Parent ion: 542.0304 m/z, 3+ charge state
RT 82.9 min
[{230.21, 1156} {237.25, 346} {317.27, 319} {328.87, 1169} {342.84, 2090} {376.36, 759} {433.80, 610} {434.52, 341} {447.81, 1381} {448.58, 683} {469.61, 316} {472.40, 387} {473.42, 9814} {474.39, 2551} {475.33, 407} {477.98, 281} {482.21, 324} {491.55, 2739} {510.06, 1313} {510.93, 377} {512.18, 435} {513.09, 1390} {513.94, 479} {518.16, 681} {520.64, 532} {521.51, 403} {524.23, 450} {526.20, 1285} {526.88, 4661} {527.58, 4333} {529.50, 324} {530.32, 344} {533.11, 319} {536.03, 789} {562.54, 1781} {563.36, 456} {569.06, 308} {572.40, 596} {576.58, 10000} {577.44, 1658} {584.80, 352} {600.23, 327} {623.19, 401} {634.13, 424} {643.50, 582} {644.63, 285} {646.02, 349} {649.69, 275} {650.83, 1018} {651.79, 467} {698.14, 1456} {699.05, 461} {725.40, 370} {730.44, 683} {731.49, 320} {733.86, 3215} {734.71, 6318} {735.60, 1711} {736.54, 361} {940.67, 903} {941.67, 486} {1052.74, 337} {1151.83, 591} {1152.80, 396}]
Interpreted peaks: 376.36 = y(1), 473.42 = y(2), 572.40 = y(3), 643.50 = y(4), 730.44 = y(5), 940.67 = y(7), 649.69 = y(8)(2+), 342.84 = b(2)(2+), 447.81 = b(4)(2+), 491.55 = b(5)(2+), 1052.74 = b(6), 526.88 = b(6)(2+), 1151.83 = b(7), 576.58 = b(7)(2+), 474.39 = y(2) 13C, 644.63 = y(4) 13C, 731.49 = y(5) 13C, 941.67 = y(7) 13C, 1152.80 = b(7) 13C
Best candidate: [+229.1629]-PK[+229.1629]PLSAVPK[+229.1629] (confidence 99%)
Molecular formula: C68[13C]12H137N14[15N]3O17 | Calculated mass: 1623.0692 Da | Precursor mass error: +0.1 ppm | Explained intensity: 49% | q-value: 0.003 | Source protein: Protein ELYS (AHCTF1, Q8WYP5) | Protein positions: 1033-1041 | Residues whose order the peaks leave open: P3-L4

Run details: The sample was taken from Homo sapiens. On-bead tryptic digestion of proximity-labeled proteins, TMT 11-plex labeling, high-pH reversed-phase fractionation into eight fractions; nanoLC C18 50 cm, Orbitrap Fusion with multinotch SPS-MS3 quantitation. Protease: trypsin. MS instrument: Orbitrap Fusion | fragmentation: CID. Fragments were measured at unit resolution, so match them within 0.5 m/z.